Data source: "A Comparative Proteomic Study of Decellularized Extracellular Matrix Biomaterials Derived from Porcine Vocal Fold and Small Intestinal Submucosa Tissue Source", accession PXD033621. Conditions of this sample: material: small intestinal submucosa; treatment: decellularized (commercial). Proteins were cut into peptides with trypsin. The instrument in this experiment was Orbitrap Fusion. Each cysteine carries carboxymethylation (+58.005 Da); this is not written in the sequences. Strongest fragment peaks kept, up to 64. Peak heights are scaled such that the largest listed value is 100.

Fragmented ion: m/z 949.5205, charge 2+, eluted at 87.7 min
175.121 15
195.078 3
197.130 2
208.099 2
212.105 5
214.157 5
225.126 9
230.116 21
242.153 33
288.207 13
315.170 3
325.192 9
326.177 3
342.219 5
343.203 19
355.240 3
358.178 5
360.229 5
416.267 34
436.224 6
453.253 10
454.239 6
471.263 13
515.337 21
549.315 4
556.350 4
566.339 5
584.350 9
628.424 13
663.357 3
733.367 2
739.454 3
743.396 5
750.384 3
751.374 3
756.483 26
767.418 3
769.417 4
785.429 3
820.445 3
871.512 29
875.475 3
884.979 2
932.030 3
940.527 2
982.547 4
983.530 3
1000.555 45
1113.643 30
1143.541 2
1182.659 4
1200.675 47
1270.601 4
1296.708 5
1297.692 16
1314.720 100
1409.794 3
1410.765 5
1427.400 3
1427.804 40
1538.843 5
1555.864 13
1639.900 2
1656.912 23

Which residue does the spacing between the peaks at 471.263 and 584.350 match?
Observed 113.087, residue mass 113.084, matched to leucine or isoleucine (L/I).

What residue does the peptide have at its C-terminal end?
The residue is arginine (R).

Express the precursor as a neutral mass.
(m/z − 1.00728) × 2 = 1897.026 Da.

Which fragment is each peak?
175.121 is y1 | 212.105 is int(QT-H2O) | 214.157 is a2 | 225.126 is b2-NH3 | 230.116 is int(QT) | 242.153 is b2 | 288.207 is y2 | 315.170 is int(INS) | 325.192 is b3-H2O | 326.177 is b3-NH3 | 343.203 is b3 | 358.178 is int(QTQ) | 416.267 is y3 | 453.253 is b4-H2O | 454.239 is b4-NH3 | 471.263 is b4 | 515.337 is y4 | 556.350 is a5 | 566.339 is b5-H2O | 584.350 is b5 | 628.424 is y5 | 739.454 is y6-NH3 | 756.483 is y6 | 767.418 is b7-H2O | 785.429 is b7 | 820.445 is y14-NH3 2+ | 871.512 is y7 | 940.527 is prec-H2O 2+ | 982.547 is y8-H2O | 983.530 is y8-NH3 | 1000.555 is y8 | 1113.643 is y9 | 1182.659 is y10-H2O | 1200.675 is y10 | 1296.708 is y11-H2O | 1297.692 is y11-NH3 | 1314.720 is y11 | 1409.794 is y12-H2O | 1427.804 is y12 | 1538.843 is y13-NH3 | 1555.864 is y13 | 1639.900 is y14-NH3 | 1656.912 is y14

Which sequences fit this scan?
LQTQINSLEDQLVQIR (99%)